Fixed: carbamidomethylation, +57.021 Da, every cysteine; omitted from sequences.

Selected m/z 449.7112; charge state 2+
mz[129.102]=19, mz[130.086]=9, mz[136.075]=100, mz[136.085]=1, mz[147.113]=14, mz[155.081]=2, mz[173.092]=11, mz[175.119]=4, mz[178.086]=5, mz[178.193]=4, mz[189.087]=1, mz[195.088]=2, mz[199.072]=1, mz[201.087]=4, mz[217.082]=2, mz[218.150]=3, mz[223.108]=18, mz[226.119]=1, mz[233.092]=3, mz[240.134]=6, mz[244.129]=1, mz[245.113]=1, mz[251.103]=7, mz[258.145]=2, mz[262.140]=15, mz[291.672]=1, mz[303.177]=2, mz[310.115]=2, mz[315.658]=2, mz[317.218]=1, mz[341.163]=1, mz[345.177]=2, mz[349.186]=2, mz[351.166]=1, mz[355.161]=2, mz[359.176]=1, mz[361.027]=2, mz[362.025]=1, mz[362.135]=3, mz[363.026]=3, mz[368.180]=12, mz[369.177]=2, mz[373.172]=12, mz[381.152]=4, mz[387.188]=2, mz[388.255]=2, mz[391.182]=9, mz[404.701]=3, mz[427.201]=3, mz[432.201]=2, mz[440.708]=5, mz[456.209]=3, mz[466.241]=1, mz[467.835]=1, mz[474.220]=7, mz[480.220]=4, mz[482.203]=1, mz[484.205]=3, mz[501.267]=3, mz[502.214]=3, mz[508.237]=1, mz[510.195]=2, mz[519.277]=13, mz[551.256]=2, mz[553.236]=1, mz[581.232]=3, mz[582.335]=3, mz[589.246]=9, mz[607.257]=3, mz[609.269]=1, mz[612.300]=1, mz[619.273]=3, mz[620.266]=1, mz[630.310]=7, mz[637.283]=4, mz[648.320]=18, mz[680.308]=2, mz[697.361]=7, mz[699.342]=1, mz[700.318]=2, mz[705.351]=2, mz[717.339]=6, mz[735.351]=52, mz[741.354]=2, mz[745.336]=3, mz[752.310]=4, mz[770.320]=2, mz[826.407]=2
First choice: YSEKEDK, 0.99
PTMs: none; Elemental formula: C38H59N9O16; Calculated monoisotopic mass: 897.4080 Da; Precursor error: -0.1 ppm; Share of listed intensity explained: 74%; Cleavages seen: 6 of 6; Measured neutral mass: 897.408 Da; Residues the ladder does not order: none
Matched peaks: y1 (147.113) | y2 (262.140) | y3 (391.182) | y4 (519.277) | y5 (648.320) | y6 (735.351) | y6++ (368.180) | b2 (251.103) | b4 (508.237) | b5 (637.283) | b6 (752.310) | y1-H2O (129.102) | y1-NH3 (130.086) | y2-H2O (244.129) | y2-NH3 (245.113) | y3-H2O (373.172) | y4-H2O (501.267) | y5-H2O (630.310) | y5-H2O++ (315.658) | y6-H2O (717.339) | y6-H2O++ (359.176) | b2-H2O (233.092) | b3-H2O (362.135) | b5-H2O (619.273) | a2 (223.108) | precursor-H2O++ (440.708) | SE-CO internal (189.087) | SE-H2O internal (199.072) | SE internal (217.082) | EK-H2O internal (240.134) | EK internal (258.145) | SEK internal (345.177) | EKE-H2O internal (369.177) | EKE internal (387.188) | SEKE internal (474.220) | EKED internal (502.214) | Imm-Y (136.075)

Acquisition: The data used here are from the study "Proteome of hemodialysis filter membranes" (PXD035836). Sample source (organism): Homo sapiens. The protease here was trypsin. Peptides were fragmented with HCD.